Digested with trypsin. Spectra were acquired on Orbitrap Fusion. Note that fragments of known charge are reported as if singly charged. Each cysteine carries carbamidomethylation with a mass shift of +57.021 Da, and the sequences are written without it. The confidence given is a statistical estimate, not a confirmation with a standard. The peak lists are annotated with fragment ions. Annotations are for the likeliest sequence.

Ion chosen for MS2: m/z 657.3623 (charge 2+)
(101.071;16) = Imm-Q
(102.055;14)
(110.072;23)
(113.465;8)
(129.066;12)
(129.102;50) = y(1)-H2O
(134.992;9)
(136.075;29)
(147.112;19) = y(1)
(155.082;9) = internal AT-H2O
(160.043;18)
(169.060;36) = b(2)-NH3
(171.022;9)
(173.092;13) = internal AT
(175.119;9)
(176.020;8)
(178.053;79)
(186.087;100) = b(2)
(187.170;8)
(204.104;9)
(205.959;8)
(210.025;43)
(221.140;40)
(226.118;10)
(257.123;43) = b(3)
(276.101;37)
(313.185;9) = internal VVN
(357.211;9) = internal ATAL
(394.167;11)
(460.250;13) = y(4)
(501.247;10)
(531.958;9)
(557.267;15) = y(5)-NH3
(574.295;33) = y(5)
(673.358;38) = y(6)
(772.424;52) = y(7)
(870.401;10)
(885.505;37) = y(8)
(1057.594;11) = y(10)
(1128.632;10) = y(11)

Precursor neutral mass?
The neutral mass is 1312.710 Da, from (m/z − 1.00728) × 2.

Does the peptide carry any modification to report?
None to report.

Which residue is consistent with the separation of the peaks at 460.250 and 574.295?
gap=114.045; residue=asparagine (N); residue mass=114.043

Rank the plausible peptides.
{"GQATALVVNAQNK": "99%"}

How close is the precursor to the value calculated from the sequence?
A theoretical m/z of 657.3622 puts the error at +0.1 ppm.

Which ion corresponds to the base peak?
mz=186.087; ion=b(2); description=the first 2 residues (GQ), charge 1+

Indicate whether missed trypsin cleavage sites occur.
None present.

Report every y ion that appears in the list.
y1, y4, y5, y6, y7, y8, y10 and y11.